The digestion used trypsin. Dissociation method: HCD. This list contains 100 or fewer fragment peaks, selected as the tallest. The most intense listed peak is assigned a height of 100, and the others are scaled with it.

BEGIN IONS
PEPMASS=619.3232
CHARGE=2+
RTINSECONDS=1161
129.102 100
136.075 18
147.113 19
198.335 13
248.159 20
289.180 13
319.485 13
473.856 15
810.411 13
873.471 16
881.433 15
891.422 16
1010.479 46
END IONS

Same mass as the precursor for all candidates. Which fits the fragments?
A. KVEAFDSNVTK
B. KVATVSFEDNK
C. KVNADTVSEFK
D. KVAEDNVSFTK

A

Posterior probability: 0.99
Identified fragments: y1-H2O at 129.102 | y9 at 1010.479 | y2 at 248.159 | y1 at 147.113 | b8 at 891.422 | y8 at 881.433 | y7 at 810.411